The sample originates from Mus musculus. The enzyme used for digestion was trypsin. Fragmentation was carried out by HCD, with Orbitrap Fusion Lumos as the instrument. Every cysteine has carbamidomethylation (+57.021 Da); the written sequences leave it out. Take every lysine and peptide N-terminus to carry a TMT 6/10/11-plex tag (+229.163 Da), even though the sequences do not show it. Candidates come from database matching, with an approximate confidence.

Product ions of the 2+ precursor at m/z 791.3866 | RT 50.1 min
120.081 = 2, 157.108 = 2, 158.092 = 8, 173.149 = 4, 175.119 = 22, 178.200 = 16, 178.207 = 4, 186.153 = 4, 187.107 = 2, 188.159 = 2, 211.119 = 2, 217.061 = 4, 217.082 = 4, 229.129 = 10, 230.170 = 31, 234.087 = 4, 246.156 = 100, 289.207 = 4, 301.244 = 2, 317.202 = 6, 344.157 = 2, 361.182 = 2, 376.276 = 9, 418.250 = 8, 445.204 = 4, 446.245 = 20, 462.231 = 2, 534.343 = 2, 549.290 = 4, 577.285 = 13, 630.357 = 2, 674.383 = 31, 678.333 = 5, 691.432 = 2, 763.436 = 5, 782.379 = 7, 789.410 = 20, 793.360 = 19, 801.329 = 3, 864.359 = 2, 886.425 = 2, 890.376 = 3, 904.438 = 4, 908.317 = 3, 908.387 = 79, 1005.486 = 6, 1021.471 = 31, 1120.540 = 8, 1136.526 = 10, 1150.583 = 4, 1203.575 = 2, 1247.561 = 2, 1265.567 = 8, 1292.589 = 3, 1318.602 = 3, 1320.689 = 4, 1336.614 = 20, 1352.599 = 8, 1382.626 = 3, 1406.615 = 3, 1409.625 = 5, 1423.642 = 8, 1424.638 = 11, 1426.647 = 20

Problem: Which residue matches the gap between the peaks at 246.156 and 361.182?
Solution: The two peaks differ by 115.026; this matches aspartate (D), residue mass 115.027.

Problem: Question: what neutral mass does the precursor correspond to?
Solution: 1580.759 Da = 2 × (m/z − 1.00728).

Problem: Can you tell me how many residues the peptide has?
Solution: The peptide is 12 residues long.

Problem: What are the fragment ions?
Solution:
157.108  y1-H2O
158.092  y1-NH3
175.119  y1
217.082  internal TD
229.129  y2-NH3
230.170  intact tag
246.156  y2
289.207  a1
317.202  b1
344.157  y3-NH3
361.182  y3
418.250  a2
445.204  y4-NH3
446.245  b2
462.231  y4
549.290  a3
577.285  b3
674.383  y6
678.333  b4
782.379  precursor-H2O^2+
789.410  y7
793.360  b5
886.425  y8-H2O
890.376  b6-H2O
904.438  y8
908.387  b6
1005.486  y9
1021.471  b7
1120.540  b8
1136.526  y10
1203.575  b9-H2O
1247.561  y11-H2O
1265.567  y11
1318.602  b10-H2O
1336.614  b10

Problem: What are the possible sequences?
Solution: SEMTDDLVTDAR
Match probability: 0.99

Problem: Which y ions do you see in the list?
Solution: y1, y2, y3, y4, y6, y7, y8, y9, y10 and y11.

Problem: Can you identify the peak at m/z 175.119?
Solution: mz=175.119; ion=y1; description=the last residue (R), charge 1+

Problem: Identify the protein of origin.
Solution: FAD-linked sulfhydryl oxidase ALR (Gfer, P56213), residues 25 to 36.